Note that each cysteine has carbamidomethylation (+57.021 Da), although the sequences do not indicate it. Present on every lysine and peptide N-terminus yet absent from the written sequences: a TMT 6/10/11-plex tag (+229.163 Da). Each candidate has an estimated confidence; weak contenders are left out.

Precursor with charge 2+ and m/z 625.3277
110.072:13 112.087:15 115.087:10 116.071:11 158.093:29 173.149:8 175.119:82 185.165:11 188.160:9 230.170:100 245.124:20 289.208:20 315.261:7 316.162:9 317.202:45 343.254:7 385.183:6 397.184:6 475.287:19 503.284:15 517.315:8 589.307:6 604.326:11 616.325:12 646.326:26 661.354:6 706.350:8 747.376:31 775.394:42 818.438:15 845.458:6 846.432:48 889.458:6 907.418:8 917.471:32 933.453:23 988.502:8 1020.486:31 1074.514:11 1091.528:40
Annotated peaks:
y1: 175.12
y7: 589.31
y8: 646.33
y9: 747.38
y10: 933.45
b1: 317.20
b2: 503.28
b3: 604.33
b4: 661.35
b6: 775.39
b7: 846.43
b8: 917.47
b9: 988.50
y1-NH3: 158.09
y2-NH3: 245.12
y3-NH3: 316.16
a1: 289.21
a2: 475.29
a7: 818.44
prec-H2O²⁺: 616.33
R-NH3 immonium: 112.09
tag ion: 230.17
Ranked matches:
1. SWTGGGAAASR	near certain
Modified residues: only the fixed ones | Formula: C50[13C]4H85N16[15N]O17 | Intensity explained: 75% | Backbone bonds with an ion: 9 of 10 | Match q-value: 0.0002 | Protein: Protease 1 (P15636) | Measured neutral mass: 1248.641 Da | Residues whose order the peaks leave open: none

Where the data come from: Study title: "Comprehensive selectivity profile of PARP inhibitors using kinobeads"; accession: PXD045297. The sample was sourced from Homo sapiens. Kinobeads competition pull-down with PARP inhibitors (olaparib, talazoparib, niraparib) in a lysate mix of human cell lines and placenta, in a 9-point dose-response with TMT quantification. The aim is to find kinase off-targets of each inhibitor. Lysate mix (HEK293, K-562, placenta, HepG2) incubated with kinobeads and inhibitor dose series (30 uM start, 5-fold dilution); TMT labelled, no offline fractionation, Orbitrap LC-MS/MS. Experimental condition: material: lysate mix of HEK293, K-562, HepG2 cells and placenta; method: kinobeads pull-down, TMT labelled. Protease for the digest: trypsin.